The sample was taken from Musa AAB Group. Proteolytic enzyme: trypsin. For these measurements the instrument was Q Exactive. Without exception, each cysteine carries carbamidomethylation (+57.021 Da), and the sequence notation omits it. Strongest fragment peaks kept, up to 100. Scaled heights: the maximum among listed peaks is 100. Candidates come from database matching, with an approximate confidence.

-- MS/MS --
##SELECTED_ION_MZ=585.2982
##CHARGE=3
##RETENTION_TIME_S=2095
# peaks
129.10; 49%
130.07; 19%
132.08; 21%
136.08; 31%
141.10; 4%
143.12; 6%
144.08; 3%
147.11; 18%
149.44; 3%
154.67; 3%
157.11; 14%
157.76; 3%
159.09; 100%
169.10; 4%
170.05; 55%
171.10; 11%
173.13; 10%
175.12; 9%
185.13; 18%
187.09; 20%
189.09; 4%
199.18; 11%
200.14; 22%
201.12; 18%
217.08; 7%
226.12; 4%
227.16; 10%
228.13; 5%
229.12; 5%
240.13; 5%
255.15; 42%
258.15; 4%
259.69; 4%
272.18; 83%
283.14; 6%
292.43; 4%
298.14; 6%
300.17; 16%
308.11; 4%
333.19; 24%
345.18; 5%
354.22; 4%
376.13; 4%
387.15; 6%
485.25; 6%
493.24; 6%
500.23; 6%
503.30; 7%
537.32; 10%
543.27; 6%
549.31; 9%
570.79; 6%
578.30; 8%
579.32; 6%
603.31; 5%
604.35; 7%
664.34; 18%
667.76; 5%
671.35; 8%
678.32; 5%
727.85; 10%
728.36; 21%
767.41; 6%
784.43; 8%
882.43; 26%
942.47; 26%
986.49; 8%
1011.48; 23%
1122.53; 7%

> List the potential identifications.
WIVSEKEDYTGLWK, firm, 99%

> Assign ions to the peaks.
147.11 [y1], 333.19 [y2], 503.30 [y4], 604.35 [y5], 767.41 [y6], 882.43 [y7], 1011.48 [y8], 678.32 [y11^2+], 727.85 [y12^2+], 300.17 [b2], 129.10 [y1-H2O], 1122.53 [y9-NH3], 272.18 [a2], 345.18 [internal-SEK], 136.08 [Imm-Y], 159.09 [Imm-W]